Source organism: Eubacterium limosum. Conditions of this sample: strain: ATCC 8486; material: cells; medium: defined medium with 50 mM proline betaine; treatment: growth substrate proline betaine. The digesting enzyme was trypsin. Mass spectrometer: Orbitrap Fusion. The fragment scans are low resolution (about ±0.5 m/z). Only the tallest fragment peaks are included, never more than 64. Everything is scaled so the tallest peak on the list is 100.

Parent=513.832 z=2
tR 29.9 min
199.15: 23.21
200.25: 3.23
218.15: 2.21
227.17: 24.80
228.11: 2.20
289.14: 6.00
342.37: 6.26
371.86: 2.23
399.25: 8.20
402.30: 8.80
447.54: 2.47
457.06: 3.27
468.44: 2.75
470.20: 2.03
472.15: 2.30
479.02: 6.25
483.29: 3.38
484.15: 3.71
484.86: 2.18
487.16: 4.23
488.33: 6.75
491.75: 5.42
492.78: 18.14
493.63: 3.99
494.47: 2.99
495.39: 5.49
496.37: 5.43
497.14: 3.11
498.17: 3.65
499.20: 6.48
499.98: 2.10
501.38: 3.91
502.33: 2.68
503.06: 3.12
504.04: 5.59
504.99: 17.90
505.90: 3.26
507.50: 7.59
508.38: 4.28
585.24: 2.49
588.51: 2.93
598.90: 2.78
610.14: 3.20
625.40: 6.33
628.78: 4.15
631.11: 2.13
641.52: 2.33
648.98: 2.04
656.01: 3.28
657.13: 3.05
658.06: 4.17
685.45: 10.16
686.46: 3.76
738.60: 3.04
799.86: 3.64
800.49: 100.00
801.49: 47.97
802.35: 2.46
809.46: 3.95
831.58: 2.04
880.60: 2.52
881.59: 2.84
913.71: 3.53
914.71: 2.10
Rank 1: IIDGILLAAK - high, 99%
Modified residues: none; Calculated monoisotopic mass: 1025.6485 Da; Explained intensity: 59%; Observed mass: 1025.649 Da; Residues the ladder does not order: none
Fragment assignments:
199.15: 23.21 "a2"
200.25: 3.23 "unknown"
218.15: 2.21 "y2"
227.17: 24.80 "b2"
228.11: 2.20 "unknown"
289.14: 6.00 "y3"
342.37: 6.26 "unknown"
371.86: 2.23 "unknown"
399.25: 8.20 "b4"
402.30: 8.80 "y4"
447.54: 2.47 "unknown"
457.06: 3.27 "unknown"
468.44: 2.75 "unknown"
470.20: 2.03 "unknown"
472.15: 2.30 "unknown"
479.02: 6.25 "unknown"
483.29: 3.38 "unknown"
484.15: 3.71 "unknown"
484.86: 2.18 "unknown"
487.16: 4.23 "unknown"
488.33: 6.75 "unknown"
491.75: 5.42 "unknown"
492.78: 18.14 "unknown"
493.63: 3.99 "unknown"
494.47: 2.99 "unknown"
495.39: 5.49 "unknown"
496.37: 5.43 "unknown"
497.14: 3.11 "unknown"
498.17: 3.65 "unknown"
499.20: 6.48 "unknown"
499.98: 2.10 "unknown"
501.38: 3.91 "unknown"
502.33: 2.68 "unknown"
503.06: 3.12 "unknown"
504.04: 5.59 "unknown"
504.99: 17.90 "precursor-H2O++"
505.90: 3.26 "unknown"
507.50: 7.59 "unknown"
508.38: 4.28 "unknown"
585.24: 2.49 "unknown"
588.51: 2.93 "unknown"
598.90: 2.78 "unknown"
610.14: 3.20 "unknown"
625.40: 6.33 "b6"
628.78: 4.15 "unknown"
631.11: 2.13 "unknown"
641.52: 2.33 "unknown"
648.98: 2.04 "unknown"
656.01: 3.28 "unknown"
657.13: 3.05 "unknown"
658.06: 4.17 "unknown"
685.45: 10.16 "y7"
686.46: 3.76 "y7 isotope"
738.60: 3.04 "b7"
799.86: 3.64 "unknown"
800.49: 100.00 "y8"
801.49: 47.97 "y8 isotope"
802.35: 2.46 "unknown"
809.46: 3.95 "b8"
831.58: 2.04 "unknown"
880.60: 2.52 "b9"
881.59: 2.84 "unknown"
913.71: 3.53 "unknown"
914.71: 2.10 "unknown"